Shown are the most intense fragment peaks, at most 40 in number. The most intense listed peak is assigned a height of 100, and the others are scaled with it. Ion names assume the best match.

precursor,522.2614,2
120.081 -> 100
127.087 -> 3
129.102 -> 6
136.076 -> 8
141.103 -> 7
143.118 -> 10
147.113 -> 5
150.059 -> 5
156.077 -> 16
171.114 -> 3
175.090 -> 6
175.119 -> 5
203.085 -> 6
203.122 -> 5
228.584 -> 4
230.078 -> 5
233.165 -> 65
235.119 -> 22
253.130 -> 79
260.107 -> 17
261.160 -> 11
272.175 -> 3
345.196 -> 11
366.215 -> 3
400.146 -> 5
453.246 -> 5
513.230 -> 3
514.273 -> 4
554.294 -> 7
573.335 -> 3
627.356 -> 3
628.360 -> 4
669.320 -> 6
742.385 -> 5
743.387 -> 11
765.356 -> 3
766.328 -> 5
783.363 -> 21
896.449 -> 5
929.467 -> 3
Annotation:
Imm-F	120.081
y2	253.130
a2	233.165
y2-H2O	235.119
y7	783.363
y1	156.077
b2	261.160
y5	554.294
y6	669.320
internal ND	230.078
y8	896.449
y4	453.246
y7-H2O	765.356
y3	366.215
Peptide: FLNDTSLPH - almost certain
PTMs: none
Molecular formula: C47H70N12O15
Theoretical neutral mass: 1042.5084 Da
Neutral mass: 1042.508 Da
Cleavage: one end was not made by the enzyme

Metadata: Species sampled: Homo sapiens. The study characterises the protein content of stress granules in a neural human cell model carrying wild-type FUS or the ALS-linked FUS P525L mutant. Stress granules induced by arsenite were immunoprecipitated through GFP-tagged G3BP1, with beads-only controls, in triplicate. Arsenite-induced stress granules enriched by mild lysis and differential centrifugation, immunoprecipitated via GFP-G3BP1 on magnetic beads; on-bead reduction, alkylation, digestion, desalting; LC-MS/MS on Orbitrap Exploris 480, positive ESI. Conditions of this sample: material: stress granule immunoprecipitate; genotype: FUS P525L; treatment: anti-GFP pull-down (GFP-G3BP1); stress: sodium arsenite 0.5 mM. Protein digestion was performed with trypsin. Mass spectrometer Orbitrap Exploris 480, fragmentation HCD.